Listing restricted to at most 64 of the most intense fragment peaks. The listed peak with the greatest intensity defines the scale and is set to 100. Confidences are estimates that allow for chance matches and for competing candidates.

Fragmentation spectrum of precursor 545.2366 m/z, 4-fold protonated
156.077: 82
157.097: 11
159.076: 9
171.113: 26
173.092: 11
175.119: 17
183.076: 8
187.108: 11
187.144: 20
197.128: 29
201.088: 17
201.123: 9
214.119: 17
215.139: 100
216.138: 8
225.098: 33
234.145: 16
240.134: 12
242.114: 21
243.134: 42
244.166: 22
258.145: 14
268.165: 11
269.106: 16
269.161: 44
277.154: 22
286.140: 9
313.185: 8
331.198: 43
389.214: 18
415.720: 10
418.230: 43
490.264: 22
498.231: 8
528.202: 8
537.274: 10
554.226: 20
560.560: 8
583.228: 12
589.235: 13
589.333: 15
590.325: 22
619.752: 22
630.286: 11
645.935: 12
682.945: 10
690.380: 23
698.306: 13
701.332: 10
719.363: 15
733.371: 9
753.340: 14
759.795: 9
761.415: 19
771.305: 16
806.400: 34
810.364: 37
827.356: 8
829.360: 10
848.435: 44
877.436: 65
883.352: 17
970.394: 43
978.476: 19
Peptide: LEAVSHTSDMHC[Carbamidomethyl]GYGDSPSK
Assignment confidence: 99%
Modified residues: carbamidomethylation on C12
Molecular formula: C89H136N26O34S2
Precursor error: +0.9 ppm
Intensity explained: 36%
Bonds covered: 11 of 19
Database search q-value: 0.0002
Protein match: Adenylyl cyclase-associated protein 1 (Cap1, P40124)
Protein positions: 18-37
Species: Mus musculus
Precursor neutral mass: 2176.917 Da
Order taken from the database: L1-E2, A3-V4, S5-H6, T7-D9, Y14-D16, S19-K20
Peak assignments: 157.10: y3-H2O++, 215.14: a2+, 234.15: y2+, 240.13: int AVS-H2O, 243.13: b2+, 258.15: int AVS, 313.19: y3-H2O+, 331.20: y3+, 418.23: y4+, 554.23: y10++, 589.24: y16+++, 619.75: y11++, 645.94: y18+++, 753.34: y7+, 771.31: y14++, 810.36: y8+, 883.35: y16++, 970.39: y9+

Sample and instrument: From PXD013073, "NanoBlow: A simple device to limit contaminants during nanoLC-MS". Species of origin: Mus musculus. Experimental condition: material: brain tryptic digest; dose: 500 ng peptide injected. The protease used was trypsin. Instrument = Q Exactive; fragmentation = HCD.